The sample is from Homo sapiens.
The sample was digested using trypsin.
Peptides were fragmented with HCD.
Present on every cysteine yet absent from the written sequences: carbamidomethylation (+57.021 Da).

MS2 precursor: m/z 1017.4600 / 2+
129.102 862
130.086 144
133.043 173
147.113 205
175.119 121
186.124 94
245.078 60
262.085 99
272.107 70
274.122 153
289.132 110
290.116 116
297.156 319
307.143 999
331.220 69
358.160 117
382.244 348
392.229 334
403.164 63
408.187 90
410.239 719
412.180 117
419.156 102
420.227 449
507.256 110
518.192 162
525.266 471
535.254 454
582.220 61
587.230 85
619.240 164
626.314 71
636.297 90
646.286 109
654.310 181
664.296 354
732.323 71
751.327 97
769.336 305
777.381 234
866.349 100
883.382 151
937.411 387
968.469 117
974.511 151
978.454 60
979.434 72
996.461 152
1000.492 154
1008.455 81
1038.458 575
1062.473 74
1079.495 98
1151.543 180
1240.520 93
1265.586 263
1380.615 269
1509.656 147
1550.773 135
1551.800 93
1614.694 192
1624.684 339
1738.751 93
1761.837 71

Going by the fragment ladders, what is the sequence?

Charge 2+ and m/z 1017.4600 put the neutral mass of the precursor at 2032.905 Da.

y fragments, read from the C-terminus, starting with one water and one proton (19.018):
y1 147.113: +128.095 = K
y2 307.143: +160.030 = C(+57.02)
y3 420.227: +113.084 = L/I
y4 535.254: +115.027 = D
y5 664.296: +129.042 = E
y6 777.381: +113.085 = L/I
y7 937.411: +160.030 = C(+57.02)
y8 1038.458: +101.047 = T
y9 1151.543: +113.085 = L/I
y10 1265.586: +114.043 = N
y11 1380.615: +115.029 = D
y12 1509.656: +129.041 = E
y13 1624.684: +115.028 = D
Going from the last y ion to the whole peptide (MH+): 409.23 = an open gap

The b ladder begins at 1.007 (a proton) and is read from the N-terminus:
b ion 297.156: +296.149 = an open gap
b ion 410.239: +113.083 = L/I
b ion 525.266: +115.027 = D
b ion 654.310: +129.044 = E
b ion 769.336: +115.026 = D
b ion 883.382: +114.046 = N
b ion 996.461: +113.079 = L/I
b ion 1614.694: +618.233 = an open gap
From the last b ion up to MH+ less water: 401.21 = an open gap

These steps get as far as (296.149 Da)LDEDNLTCLEDLCK, leaving the gaps open. L stands for leucine or isoleucine, which have the same mass.

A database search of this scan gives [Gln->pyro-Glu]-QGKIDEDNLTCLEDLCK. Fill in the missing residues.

296.149: [Gln->pyro-Glu]-QGK, 296.148 by calculation
Peptide mass: 2032.908 Da (calculated).

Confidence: confident, 99%
Peak identities: 147.113 -> y1; 307.143 -> y2; 420.227 -> y3; 535.254 -> y4; 664.296 -> y5; 777.381 -> y6; 937.411 -> y7; 1038.458 -> y8; 1151.543 -> y9; 1265.586 -> y10; 1380.615 -> y11; 1509.656 -> y12; 1624.684 -> y13; 297.156 -> b3; 410.239 -> b4; 525.266 -> b5; 654.310 -> b6; 769.336 -> b7; 883.382 -> b8; 996.461 -> b9; 1614.694 -> b14; 129.102 -> y1-H2O; 130.086 -> y1-NH3; 289.132 -> y2-H2O; 290.116 -> y2-NH3; 646.286 -> y5-H2O; 392.229 -> b4-H2O; 507.256 -> b5-H2O; 636.297 -> b6-H2O; 751.327 -> b7-H2O; 866.349 -> b8-NH3; 978.454 -> b9-H2O; 979.434 -> b9-NH3; 1079.495 -> b10-H2O; 1240.520 -> b11-NH3; 382.244 -> a4; 626.314 -> a6; 968.469 -> a9; 1008.455 -> prec-H2O 2+; 186.124 -> internal GK; 245.078 -> internal DE; 262.085 -> internal TC; 274.122 -> internal CL; 358.160 -> internal IDE; 403.164 -> internal CLE; 518.192 -> internal CLED; 133.043 -> immonium C(cam)